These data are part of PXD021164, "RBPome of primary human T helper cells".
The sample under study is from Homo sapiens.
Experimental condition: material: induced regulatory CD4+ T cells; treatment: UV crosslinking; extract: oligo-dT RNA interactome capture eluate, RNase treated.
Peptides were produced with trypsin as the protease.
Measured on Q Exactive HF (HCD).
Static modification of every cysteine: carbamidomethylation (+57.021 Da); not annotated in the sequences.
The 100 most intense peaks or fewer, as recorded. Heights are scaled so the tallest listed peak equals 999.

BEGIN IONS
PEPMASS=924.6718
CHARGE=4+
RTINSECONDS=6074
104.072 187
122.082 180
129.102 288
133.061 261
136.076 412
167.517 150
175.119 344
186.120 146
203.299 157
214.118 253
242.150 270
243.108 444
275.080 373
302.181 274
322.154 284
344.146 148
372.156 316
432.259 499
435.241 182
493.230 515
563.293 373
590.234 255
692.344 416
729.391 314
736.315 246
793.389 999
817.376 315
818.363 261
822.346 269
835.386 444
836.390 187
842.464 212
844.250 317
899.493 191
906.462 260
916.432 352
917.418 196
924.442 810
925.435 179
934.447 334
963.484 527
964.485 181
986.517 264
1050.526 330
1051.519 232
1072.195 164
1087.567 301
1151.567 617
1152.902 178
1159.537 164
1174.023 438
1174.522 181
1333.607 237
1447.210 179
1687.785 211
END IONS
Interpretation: QLSYDEVVNQSSPSNCTVYCGGVTSGLTEQLM[+15.9949]R
Chance of being right: 0.90
Modifications: oxidation on M32
Theoretical neutral mass: 3694.6549 Da
Precursor mass error: +0.9 ppm
Protein: Cytotoxic granule associated RNA binding protein TIA1 (TIA1, P31483)
Measured neutral mass: 3694.658 Da
Order taken from the database: Q1-L2, S3-E6, N9-V18, Y19-V23
Peak assignments: 793.389 -> y6, 1151.567 -> y10, 963.484 -> y8, 835.386 -> b7, 243.108 -> int(NQ), 692.344 -> y5, 136.076 -> immonium Y, 275.080 -> int(NC), 563.293 -> y4, 916.432 -> b8-H2O, 175.119 -> y1, 934.447 -> b8, 1050.526 -> y9, 817.376 -> b7-H2O, 729.391 -> y6-CH4SO, 1087.567 -> y10-CH4SO, 322.154 -> y2, 242.150 -> b2, 818.363 -> b7-NH3, 906.462 -> y7, 590.234 -> b5-NH3, 214.118 -> int(VN), 736.315 -> b6, 1333.607 -> b12-NH3, 1687.785 -> y15, 917.418 -> b8-NH3, 899.493 -> y8-CH4SO, 836.390 -> b7 M+1, 435.241 -> y3, 964.485 -> y8 M+1, 1159.537 -> b10-NH3, 344.146 -> int(DEV)